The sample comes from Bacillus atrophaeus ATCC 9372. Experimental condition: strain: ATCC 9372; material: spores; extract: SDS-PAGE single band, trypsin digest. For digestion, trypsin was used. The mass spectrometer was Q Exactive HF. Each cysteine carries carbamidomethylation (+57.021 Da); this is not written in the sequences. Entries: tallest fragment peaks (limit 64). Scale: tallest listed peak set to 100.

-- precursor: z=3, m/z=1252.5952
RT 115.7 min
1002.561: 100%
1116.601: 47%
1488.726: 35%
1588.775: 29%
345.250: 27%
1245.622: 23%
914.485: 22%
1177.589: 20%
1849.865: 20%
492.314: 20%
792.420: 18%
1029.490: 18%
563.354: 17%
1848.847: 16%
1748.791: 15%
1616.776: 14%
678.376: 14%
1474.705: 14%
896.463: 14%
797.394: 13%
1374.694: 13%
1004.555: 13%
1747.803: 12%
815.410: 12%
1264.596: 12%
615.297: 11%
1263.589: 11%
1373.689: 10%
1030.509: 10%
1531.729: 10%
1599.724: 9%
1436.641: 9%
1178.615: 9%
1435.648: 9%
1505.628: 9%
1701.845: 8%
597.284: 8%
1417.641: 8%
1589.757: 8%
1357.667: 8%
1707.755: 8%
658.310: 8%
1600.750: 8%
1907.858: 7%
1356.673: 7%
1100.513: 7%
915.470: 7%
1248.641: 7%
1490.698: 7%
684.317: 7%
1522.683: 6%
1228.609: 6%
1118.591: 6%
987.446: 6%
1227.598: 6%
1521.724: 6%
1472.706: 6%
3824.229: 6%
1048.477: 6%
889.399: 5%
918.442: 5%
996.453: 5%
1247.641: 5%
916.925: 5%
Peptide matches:
* EKELDSLVDSFGDSGQSLTMQDQENPLNDAFVVK 99%
Modifications: none
Chemical formula: C160H251N41O61S
Theoretical neutral mass: 3754.7520 Da
Share of listed intensity explained: 73%
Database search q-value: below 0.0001
Residues the ladder does not order: E1-D5, S6-L7, S10-F11, G12-D13, G15-Q16, S17-L18, Q23-E24, P26-L27, V32-K34
Peak identities:
1002.561: 100% y(9)
1116.601: 47% y(10)
1488.726: 35% y(13)
1588.775: 29% none
345.250: 27% y(3)
1245.622: 23% b(11)-18
914.485: 22% b(8)
1177.589: 20% none
1849.865: 20% y(16) 13C
492.314: 20% y(4)
792.420: 18% y(7)
1029.490: 18% b(9)
563.354: 17% y(5)
1848.847: 16% y(16)
1748.791: 15% none
1616.776: 14% y(14)
678.376: 14% y(6)
1474.705: 14% none
896.463: 14% b(8)-18
797.394: 13% b(7)-18
1374.694: 13% y(12) 13C
1004.555: 13% none
1747.803: 12% y(15)
815.410: 12% b(7)
1264.596: 12% b(11) 13C
615.297: 11% b(5)
1263.589: 11% b(11)
1373.689: 10% y(12)
1030.509: 10% none
1531.729: 10% none
1599.724: 9% y(14)-17
1436.641: 9% b(13) 13C
1178.615: 9% none
1435.648: 9% b(13)
1505.628: 9% b(14)-17
1701.845: 8% none
597.284: 8% b(5)-18
1417.641: 8% b(13)-18
1589.757: 8% none
1357.667: 8% y(12)-17 13C
1707.755: 8% b(16)
658.310: 8% int. PLNDAF
1600.750: 8% none
1907.858: 7% b(18)
1356.673: 7% y(12)-17
1100.513: 7% none
915.470: 7% none
1248.641: 7% none
1490.698: 7% none
684.317: 7% b(6)-18
1522.683: 6% b(14)
1228.609: 6% y(11)-17
1118.591: 6% none
987.446: 6% none
1227.598: 6% none
1521.724: 6% none
1472.706: 6% none
3824.229: 6% none
1048.477: 6% none
889.399: 5% b(17)-17^2+
918.442: 5% none
996.453: 5% b(19)-17^2+
1247.641: 5% none
916.925: 5% none